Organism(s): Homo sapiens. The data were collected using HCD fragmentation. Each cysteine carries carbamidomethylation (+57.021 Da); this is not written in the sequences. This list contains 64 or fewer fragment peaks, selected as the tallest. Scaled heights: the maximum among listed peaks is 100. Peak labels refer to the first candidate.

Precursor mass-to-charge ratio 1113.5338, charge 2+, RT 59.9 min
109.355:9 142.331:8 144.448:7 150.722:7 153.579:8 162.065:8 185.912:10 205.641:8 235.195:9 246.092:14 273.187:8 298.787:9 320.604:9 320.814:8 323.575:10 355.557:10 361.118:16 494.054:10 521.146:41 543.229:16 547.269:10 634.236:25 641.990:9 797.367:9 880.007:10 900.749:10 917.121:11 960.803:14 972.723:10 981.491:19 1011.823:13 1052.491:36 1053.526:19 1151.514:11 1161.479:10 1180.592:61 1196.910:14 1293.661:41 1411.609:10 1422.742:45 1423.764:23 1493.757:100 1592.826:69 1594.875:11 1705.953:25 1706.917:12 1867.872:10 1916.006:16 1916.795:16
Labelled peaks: [(246.09, "b2"), (361.12, "b3"), (521.15, "b4"), (634.24, "b5"), (1052.49, "y9"), (1180.59, "y10"), (1293.66, "y11"), (1422.74, "y12"), (1493.76, "y13"), (1592.83, "y14")]
Likeliest peptide: NMDCIVAEIKAQYDDIATR
Match confidence: 0.99
Precursor error: +3.3 ppm
Intensity explained: 50%
Backbone bonds with an ion: 9 of 18
Protein match: Keratin, type II cuticular Hb3 (KRT83, P78385)
Position in protein: 275-293
Measured neutral mass: 2225.053 Da
Order not shown by the fragments: N1-M2, A11-R19